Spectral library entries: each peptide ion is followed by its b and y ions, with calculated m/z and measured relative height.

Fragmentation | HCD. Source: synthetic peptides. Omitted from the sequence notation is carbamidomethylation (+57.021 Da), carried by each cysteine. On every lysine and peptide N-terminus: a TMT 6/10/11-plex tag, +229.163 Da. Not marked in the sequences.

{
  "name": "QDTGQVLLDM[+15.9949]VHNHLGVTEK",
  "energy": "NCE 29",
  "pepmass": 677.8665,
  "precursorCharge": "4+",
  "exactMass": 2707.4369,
  "productMz": [303.687,358.229,376.276,438.274,473.256,505.318,506.803,542.282,563.825,574.303,579.977,606.366,611.975,617.671,631.325,632.354,649.670,668.677,701.700,705.434,735.383,755.406,759.383,762.456,791.908,812.919,848.930,858.452,869.461,875.540,917.459,926.003,971.536,975.538,1012.599,1084.620,1126.642,1199.647],
  "h": [3,2,27,1,7,19,2,5,4,20,7,46,8,5,21,20,3,8,2,10,2,13,100,52,2,33,6,70,46,11,15,30,21,8,12,3,8,6],
  "assignment": ["y3++","b1+","y1+","y6++","b2+","y2+","y7++","y12+++","y8++","b3+","y13+++","y3+","b14+++","y14+++","b4+","y9++","b15+++","b16+++","b17+++","y4+","b18+++","y11++","b5+","y5+","b12++","y12++","b13++","b6+","y13++","y6+","b14++","y14++","b7+","y15++","y7+","b8+","y8+","b9+"]
}

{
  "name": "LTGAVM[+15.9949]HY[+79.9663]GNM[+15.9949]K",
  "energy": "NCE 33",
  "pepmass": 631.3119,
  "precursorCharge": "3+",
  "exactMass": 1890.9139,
  "productMz": [343.254,376.276,444.302,469.206,478.265,501.323,523.311,537.736,572.361,599.780,611.253,628.291,637.354,660.788,671.429,685.312,694.376,724.817,758.830,775.341,818.464,937.405,955.523,1074.464],
  "h": [17,35,9,4,58,6,15,77,55,100,30,25,13,7,96,19,74,3,4,7,56,29,3,7],
  "assignment": ["b1+","y1+","b2+","y5++","b7++","b3+","y2+","y6++","b4+","b8++","y7++","b9++","y3+","y8++","b5+","b10++","y4+","y10++","b11++","y11++","b6+","y5+","b7+","y6+"]
}

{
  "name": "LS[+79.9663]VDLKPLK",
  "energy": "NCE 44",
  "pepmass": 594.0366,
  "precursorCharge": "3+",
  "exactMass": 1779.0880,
  "productMz": [343.254,376.276,472.339,489.360,510.253,528.881,586.413,597.849,635.929,724.348,943.670],
  "h": [24,40,13,10,1,53,100,2,6,2,1],
  "assignment": ["b1+","y1+","y4++","y2+","b2+","y5++","y3+","b6++","y7++","b4+","y4+"]
}